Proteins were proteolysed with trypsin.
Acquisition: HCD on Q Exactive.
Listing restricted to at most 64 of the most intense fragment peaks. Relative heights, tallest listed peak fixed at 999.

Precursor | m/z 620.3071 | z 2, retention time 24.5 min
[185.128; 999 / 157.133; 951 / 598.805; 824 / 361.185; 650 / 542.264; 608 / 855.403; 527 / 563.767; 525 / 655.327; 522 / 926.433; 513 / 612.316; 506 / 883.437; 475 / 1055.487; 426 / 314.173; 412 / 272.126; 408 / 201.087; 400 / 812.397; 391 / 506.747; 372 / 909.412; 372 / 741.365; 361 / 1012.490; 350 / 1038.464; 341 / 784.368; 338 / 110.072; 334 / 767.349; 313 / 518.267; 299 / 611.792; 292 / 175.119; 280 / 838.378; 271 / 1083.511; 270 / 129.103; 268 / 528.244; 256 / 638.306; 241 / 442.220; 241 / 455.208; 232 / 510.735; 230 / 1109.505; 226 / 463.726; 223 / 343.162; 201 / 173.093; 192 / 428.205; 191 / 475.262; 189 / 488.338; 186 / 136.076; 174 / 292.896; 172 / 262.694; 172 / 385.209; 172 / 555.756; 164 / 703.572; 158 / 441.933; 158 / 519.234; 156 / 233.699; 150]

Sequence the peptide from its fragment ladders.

The precursor's neutral mass is 1238.600 Da, given m/z 620.3071 and charge 2+.

y series (read from the C-terminus; start 19.018, water plus a proton):
y1 175.119: +156.101 = R
y? 361.185: +186.066 = a mass that would fit W, or A + D, or E + G
y? 518.267: +157.082 = R(+0.98)
y? 655.327: +137.060 = H
y? 784.368: +129.041 = E
y? 855.403: +71.035 = A
y? 926.433: +71.030 = A
y? 1055.487: +129.054 = E
MH+ exceeds the last y ion by 184.12, corresponding to a mass that would fit A + L/I

b ions in order from the N-terminus, measured from a proton (1.007):
b2 185.128: +184.121 = a mass that would fit A + L/I
b3 314.173: +129.045 = E
b4 385.209: +71.036 = A

So far the sequence reads [184.121 Da]EAAEHR[Deamidated][186.066 Da]R, with masses in place of the unread parts.

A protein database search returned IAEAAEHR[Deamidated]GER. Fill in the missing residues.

184.121 = IA (calculated 184.121)
186.066 = GE (calculated 186.064)
Total: 1238.600 Da calculated, 1238.600 Da from the precursor.

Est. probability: 90%
Peak identities:
- 185.13: b2
- 157.13: a2
- 361.19: y3
- 855.40: y7
- 563.77: y10^2
- 655.33: y5
- 926.43: y8
- 1055.49: y9
- 314.17: b3
- 272.13: int AEA
- 201.09: int AE
- 909.41: y8-NH3
- 1038.46: y9-NH3
- 784.37: y6
- 110.07: immonium H
- 767.35: y6-NH3
- 518.27: y4
- 611.79: precursor-NH3^2
- 175.12: y1
- 838.38: y7-NH3
- 528.24: y9^2
- 638.31: y5-NH3
- 455.21: y8-NH3^2
- 1109.51: y10-NH3
- 463.73: y8^2
- 343.16: int AEAA
- 173.09: int AE-CO
- 428.21: y7^2
- 385.21: b4
- 519.23: y9-H2O^2